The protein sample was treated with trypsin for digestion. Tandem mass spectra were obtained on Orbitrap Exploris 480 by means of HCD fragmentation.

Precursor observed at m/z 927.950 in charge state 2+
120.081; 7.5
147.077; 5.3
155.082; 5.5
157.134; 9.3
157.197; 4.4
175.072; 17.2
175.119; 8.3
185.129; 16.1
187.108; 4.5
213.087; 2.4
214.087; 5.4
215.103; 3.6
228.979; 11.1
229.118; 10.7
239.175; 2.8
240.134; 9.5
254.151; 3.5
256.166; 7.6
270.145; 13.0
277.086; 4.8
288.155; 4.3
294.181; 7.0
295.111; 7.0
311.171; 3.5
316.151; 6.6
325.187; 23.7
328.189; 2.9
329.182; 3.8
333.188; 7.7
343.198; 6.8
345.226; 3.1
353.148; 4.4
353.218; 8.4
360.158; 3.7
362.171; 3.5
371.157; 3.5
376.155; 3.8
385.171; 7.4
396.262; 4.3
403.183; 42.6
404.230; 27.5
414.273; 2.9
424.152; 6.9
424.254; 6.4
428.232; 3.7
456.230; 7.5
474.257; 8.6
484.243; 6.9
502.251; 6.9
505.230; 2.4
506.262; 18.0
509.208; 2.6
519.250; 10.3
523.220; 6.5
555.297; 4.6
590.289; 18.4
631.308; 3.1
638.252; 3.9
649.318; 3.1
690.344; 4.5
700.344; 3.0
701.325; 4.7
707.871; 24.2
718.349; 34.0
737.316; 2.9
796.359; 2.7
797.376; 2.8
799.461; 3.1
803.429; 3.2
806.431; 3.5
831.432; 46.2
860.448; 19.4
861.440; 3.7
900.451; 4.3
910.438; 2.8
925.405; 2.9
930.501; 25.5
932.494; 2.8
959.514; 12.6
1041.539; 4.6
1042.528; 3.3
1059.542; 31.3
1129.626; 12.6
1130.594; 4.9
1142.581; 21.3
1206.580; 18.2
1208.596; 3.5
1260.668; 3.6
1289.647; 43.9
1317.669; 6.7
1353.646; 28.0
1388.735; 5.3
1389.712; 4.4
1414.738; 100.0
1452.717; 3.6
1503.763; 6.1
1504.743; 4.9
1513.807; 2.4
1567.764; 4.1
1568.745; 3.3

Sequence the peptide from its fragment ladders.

The precursor ion (m/z 927.950, charge 2+) has a neutral mass of 1853.885 Da.

y ladder, read from the C-terminal end, beginning with water plus a proton (19.018):
y1 175.119: +156.101 = R
y3 333.188: +158.069 = possibly A + S, or G + T (order not shown)
y4 404.230: +71.042 = A
y5 519.250: +115.020 = D
y6 590.289: +71.039 = A
y7 718.349: +128.060 = Q
y8 831.432: +113.083 = L/I
y9 930.501: +99.069 = V
y10 1059.542: +129.041 = E
y11 1206.580: +147.038 = M(+15.99)
y12 1353.646: +147.066 = F
y13 1452.717: +99.071 = V
Subtract the last y ion from the whole peptide (MH+): 402.18 = a gap of unknown composition

b series, N-terminal end first, starting from the mass of a proton (1.007):
b2 175.072: +174.065 = a mass that would fit S + S
b3 288.155: +113.083 = L/I
b4 403.183: +115.028 = D
b5 502.251: +99.068 = V
b6 649.318: +147.067 = F
b7 796.359: +147.041 = M(+15.99)
b8 925.405: +129.046 = E

Sequence with mass gaps: [174.065]LDVFM[Oxidation]EVLQADA[158.069]R. L stands for leucine or isoleucine, which have the same mass.

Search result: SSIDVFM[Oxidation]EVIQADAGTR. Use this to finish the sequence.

The gap of 174.065 is SS, calculated 174.064.
The gap of 158.069 is GT, calculated 158.069.
Its calculated mass is 1853.883 Da, and the precursor gives 1853.885.

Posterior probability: 0.99
Interpreted peaks:
* 175.119 = y1
* 333.188 = y3
* 404.230 = y4
* 519.250 = y5
* 590.289 = y6
* 718.349 = y7
* 831.432 = y8
* 930.501 = y9
* 1059.542 = y10
* 1206.580 = y11
* 1353.646 = y12
* 1452.717 = y13
* 175.072 = b2
* 288.155 = b3
* 403.183 = b4
* 502.251 = b5
* 649.318 = b6
* 796.359 = b7
* 925.405 = b8
* 700.344 = y7-H2O
* 701.325 = y7-NH3
* 1041.539 = y10-H2O
* 1142.581 = y11-CH4SO
* 1289.647 = y12-CH4SO
* 270.145 = b3-H2O
* 385.171 = b4-H2O
* 484.243 = b5-H2O
* 631.308 = b6-H2O
* 147.077 = a2
* 474.257 = a5
* 187.108 = internal-DV-CO
* 215.103 = internal-DV
* 229.118 = internal-ID
* 277.086 = internal-M[Oxidation]E
* 295.111 = internal-FM[Oxidation]
* 316.151 = internal-SID
* 328.189 = internal-IDV
* 362.171 = internal-DVF
* 376.155 = internal-M[Oxidation]EV
* 424.152 = internal-FM[Oxidation]E
* 509.208 = internal-DVFM[Oxidation]
* 523.220 = internal-VFM[Oxidation]E
* 120.081 = imm. F
Probably mixed in: ALASVPGMGLVGLSEEGIR/2 at m/z 928.50, with b2 185.129, b3 256.166, b4 343.198, y3 345.226, y6 690.344, y7 803.429, y8 860.448, y9 959.514, y11 1129.626, y12 1260.668, y14 1414.738, y15 1513.807